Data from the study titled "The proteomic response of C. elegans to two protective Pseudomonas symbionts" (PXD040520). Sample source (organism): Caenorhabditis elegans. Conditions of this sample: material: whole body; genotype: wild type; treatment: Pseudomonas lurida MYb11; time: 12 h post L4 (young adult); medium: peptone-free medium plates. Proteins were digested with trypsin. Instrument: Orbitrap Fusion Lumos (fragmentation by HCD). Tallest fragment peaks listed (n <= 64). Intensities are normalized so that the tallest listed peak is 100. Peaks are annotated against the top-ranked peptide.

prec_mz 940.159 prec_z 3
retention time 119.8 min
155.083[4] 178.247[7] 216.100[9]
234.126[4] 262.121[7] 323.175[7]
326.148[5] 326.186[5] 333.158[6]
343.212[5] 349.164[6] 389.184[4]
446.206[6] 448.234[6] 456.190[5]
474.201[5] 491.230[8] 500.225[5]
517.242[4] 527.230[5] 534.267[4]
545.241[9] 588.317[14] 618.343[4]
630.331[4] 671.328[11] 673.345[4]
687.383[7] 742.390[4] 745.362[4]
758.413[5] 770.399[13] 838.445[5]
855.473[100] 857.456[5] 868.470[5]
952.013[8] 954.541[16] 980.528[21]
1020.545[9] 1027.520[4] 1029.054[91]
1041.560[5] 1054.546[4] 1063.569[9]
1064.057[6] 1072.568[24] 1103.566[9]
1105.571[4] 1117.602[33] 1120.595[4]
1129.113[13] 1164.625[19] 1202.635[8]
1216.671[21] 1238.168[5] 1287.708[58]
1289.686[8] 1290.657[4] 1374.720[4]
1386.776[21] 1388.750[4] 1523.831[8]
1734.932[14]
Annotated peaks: {"y3 +PAR": 343.21, "y6 +GST": 588.32, "y7 +V": 687.38, "y8 +A": 758.41, "y9 +P": 855.47, "y10 +V": 954.54, "y11 +Y": 1117.60, "y12 +V": 1216.67, "y13 +A": 1287.71, "y14 +V": 1386.78, "y15 +H": 1523.83, "y17 +PN": 1734.93, "y19^2 +PA": 952.01, "y20^2 +G": 980.53, "y21^2 +P": 1029.05, "y22^2 +S": 1072.57, "y23^2 +L": 1129.11, "y24^2 +A": 1164.63, "y25^2 +F": 1238.17, "b5": 491.23, "y3-NH3": 326.19, "y9-NH3": 838.45, "y21-NH3^2": 1020.55, "y22-H2O^2": 1063.57, "y22-NH3^2": 1064.06, "y23-NH3^2": 1120.60, "b4-H2O": 326.15, "b5-NH3": 474.20, "b6-NH3": 545.24, "b8-NH3": 745.36, "internal-PG": 155.08, "internal-TN": 216.10, "internal-NF-CO": 234.13, "internal-NF": 262.12, "internal-PGPA": 323.18, "internal-NFA": 333.16, "internal-PNH": 349.16, "internal-PNHV": 448.23, "internal-PGPAPN": 534.27}
Call: GATNFALSPGPAPNHVAVYVPAVGSTPAR
Est. probability: 0.99
Modifications: none
Calculated monoisotopic mass: 2817.4562 Da
Matched intensity: 81%
Backbone bonds with an ion: 19 of 28
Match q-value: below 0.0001
Species: Caenorhabditis elegans
Precursor neutral mass: 2817.455 Da
Residues whose order the peaks leave open: G1-N4, P11-A12, P13-N14, G24-T26, P27-R29